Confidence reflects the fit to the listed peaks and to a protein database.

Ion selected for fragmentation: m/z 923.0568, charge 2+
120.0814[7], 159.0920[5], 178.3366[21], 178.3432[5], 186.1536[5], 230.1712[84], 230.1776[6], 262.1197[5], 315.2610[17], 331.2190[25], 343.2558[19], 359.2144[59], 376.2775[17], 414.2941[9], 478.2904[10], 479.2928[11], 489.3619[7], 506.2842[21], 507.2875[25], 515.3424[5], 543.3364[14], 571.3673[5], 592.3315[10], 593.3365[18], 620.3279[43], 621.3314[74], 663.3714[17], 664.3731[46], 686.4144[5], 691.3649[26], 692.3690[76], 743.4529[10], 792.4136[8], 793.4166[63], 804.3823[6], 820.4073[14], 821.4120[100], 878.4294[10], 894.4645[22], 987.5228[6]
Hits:
- [TMT6plex]-IAELSATAQEIIK[TMT6plex]: 90%
Mods: a TMT 6/10/11-plex tag on the N-terminus and a TMT 6/10/11-plex tag on K13
Formula: C77[13C]8H147N17[15N]2O25
Monoisotopic mass: 1844.1025 Da
Explained intensity: 19%
Backbone bonds with an ion: 6 of 12
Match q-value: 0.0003
Protein's organism: Homo sapiens
Neutral mass: 1844.099 Da
Residues whose order the peaks leave open: L4-S5, A6-I11
Marked peaks: 230.17 = tag ion, 315.26 = a(1), 343.26 = b(1), 376.28 = y(1), 414.29 = b(2), 489.36 = y(2), 515.34 = a(3), 543.34 = b(3), 743.45 = b(5)

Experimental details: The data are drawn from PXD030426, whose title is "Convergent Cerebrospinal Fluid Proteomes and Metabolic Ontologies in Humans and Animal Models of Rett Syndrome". Organisms in this study: Homo sapiens and Rattus norvegicus. Peptides were generated by digestion with trypsin. Peptides were fragmented with HCD and the spectra were recorded on Orbitrap Fusion Lumos.